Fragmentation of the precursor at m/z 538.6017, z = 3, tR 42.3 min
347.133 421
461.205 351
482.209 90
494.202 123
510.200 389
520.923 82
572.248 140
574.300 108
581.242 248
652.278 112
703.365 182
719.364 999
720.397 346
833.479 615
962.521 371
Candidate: M(ox)AQYAAELW(diox)ELLK (85%); something unlisted (15%)
Theoretical neutral mass: 1612.7807 Da
Precursor mass error: +1.6 ppm
Precursor neutral mass: 1612.783 Da
Fragment matches:
347.133 421 b3+
461.205 351 internal ELW(diox)
482.209 90 a4+
494.202 123 n/a
510.200 389 b4+
520.923 82 n/a
572.248 140 n/a
574.300 108 n/a
581.242 248 b5+
652.278 112 b6+
703.365 182 y5-NH3+
719.364 999 n/a
720.397 346 y5+
833.479 615 y6+
962.521 371 y7+

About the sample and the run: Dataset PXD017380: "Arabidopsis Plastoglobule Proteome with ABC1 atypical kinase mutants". The biological source of the sample is Arabidopsis thaliana. Enzyme: trypsin. MS/MS acquired on Q Exactive.